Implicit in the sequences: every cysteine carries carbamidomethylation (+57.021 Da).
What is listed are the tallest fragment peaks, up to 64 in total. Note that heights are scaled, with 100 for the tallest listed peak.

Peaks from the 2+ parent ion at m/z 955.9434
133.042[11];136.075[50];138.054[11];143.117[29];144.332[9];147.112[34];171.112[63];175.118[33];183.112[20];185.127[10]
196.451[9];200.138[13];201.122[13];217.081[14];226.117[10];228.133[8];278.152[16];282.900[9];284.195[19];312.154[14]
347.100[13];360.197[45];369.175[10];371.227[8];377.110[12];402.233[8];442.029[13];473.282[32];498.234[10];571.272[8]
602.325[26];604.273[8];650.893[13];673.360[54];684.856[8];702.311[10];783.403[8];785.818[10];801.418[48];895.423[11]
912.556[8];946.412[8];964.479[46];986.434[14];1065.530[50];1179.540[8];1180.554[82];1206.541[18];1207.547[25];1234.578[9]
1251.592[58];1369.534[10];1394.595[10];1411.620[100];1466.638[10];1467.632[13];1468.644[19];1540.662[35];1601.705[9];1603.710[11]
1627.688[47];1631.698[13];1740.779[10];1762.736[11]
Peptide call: AVLSECADTYQAELGQR (90%)
Modified residues: only the fixed ones
Chemical formula: C79H127N23O30S
Monoisotopic mass: 1909.8840 Da
Error: -6.1 ppm
Share of listed intensity explained: 68%
Backbone bonds with an ion: 14 of 16
From protein: IQ motif containing GTPase activating protein 2 (IQGAP2, A0A671TKX0)
Residues: 635-651
Taxon: Sparus aurata
Order taken from the database: A1-V2, G15-Q16
Peak labels: y1 = 175.118, y3 = 360.197, y4 = 473.282, y5 = 602.325, y6 = 673.360, y7 = 801.418, y8 = 964.479, y9 = 1065.530, y10 = 1180.554, y11 = 1251.592, y12 = 1411.620, y13 = 1540.662, y14 = 1627.688, y15 = 1740.779, b2 = 171.112, b3 = 284.195, b4 = 371.227, y7-H2O = 783.403, y12-NH3 = 1394.595, a2 = 143.117, LS-H2O internal = 183.112, LS internal = 201.122, SE internal = 217.081, CAD internal = 347.100, SEC internal = 377.110, immonium C(cam) = 133.042, immonium Y = 136.075

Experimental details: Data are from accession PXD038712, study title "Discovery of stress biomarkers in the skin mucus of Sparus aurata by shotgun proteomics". The sample material stems from Sparus aurata. Conditions of this sample: material: skin mucus; treatment: hypoxia. Enzymatic digestion was performed using trypsin. Run on Q Exactive.